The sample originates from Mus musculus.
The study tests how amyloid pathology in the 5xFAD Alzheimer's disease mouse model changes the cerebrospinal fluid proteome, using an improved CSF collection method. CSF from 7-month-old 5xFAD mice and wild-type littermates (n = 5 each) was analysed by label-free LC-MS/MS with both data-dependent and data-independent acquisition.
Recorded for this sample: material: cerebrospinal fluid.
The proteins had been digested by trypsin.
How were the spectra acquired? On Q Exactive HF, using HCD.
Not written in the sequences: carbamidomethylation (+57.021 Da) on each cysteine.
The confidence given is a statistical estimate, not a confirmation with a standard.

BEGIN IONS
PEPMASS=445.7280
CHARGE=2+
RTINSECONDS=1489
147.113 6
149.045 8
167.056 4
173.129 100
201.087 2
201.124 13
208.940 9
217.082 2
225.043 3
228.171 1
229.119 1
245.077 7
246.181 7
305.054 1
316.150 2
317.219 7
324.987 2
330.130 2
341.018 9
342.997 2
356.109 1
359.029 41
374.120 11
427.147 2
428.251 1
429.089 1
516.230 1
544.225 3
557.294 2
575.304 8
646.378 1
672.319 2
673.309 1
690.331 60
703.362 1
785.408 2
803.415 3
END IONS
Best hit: SLDEEAVK, 99%
Mods: none; Monoisotopic mass: 889.4393 Da; Intensity explained: 73%; From protein: Alpha-2-macroglobulin-P (A2m, Q6GQT1); Residues the ladder does not order: none
Ion assignments: 147.113 = y1+ | 173.129 = a2+ | 201.087 = internal-EA | 201.124 = b2+ | 217.082 = internal-DE-CO | 228.171 = y2-H2O+ | 229.119 = internal-LD | 245.077 = internal-DE | 246.181 = y2+ | 316.150 = b3+ | 317.219 = y3+ | 330.130 = internal-EEA | 356.109 = internal-DEE-H2O | 374.120 = internal-DEE | 428.251 = y4-H2O+ | 557.294 = y5-H2O+ | 575.304 = y5+ | 672.319 = y6-H2O+ | 673.309 = y6-NH3+ | 690.331 = y6+ | 785.408 = y7-H2O+ | 803.415 = y7+